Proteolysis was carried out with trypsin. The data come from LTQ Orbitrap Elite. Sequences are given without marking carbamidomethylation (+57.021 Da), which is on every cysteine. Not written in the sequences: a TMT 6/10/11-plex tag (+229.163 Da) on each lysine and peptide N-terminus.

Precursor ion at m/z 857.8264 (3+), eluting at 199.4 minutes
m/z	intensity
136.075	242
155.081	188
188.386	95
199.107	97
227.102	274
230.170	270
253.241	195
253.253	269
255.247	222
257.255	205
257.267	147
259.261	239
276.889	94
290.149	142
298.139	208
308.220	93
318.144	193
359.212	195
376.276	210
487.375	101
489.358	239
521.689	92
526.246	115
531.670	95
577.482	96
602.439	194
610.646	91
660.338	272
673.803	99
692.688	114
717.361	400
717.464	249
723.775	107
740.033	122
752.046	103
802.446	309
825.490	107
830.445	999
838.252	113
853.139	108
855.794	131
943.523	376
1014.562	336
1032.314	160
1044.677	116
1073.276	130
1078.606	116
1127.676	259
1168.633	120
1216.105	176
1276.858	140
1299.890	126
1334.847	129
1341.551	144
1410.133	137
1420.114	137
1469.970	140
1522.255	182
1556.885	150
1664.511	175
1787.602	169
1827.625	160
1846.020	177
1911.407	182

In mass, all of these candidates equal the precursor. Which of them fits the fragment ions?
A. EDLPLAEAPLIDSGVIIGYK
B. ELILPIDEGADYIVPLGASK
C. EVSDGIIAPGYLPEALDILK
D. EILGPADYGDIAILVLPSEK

It is C, EVSDGIIAPGYLPEALDILK. Totals of matched b and y ions: 2 for A, 2 for B, 12 for C and 2 for D.

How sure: almost certain, 99%
Peak identities: 136.08 [imm(Y)], 230.17 [whole tag], 298.14 [int(PEA)], 318.14 [int(PGY)], 359.21 [b(1)], 376.28 [y(1)], 489.36 [y(2)], 526.25 [int(PEALD)], 602.44 [y(3)], 660.34 [b(4)], 717.36 [b(5)], 717.46 [y(4)], 802.45 [a(6)], 830.45 [b(6)], 943.52 [b(7)], 1014.56 [b(8)], 1127.68 [y(8)], 1168.63 [b(10)]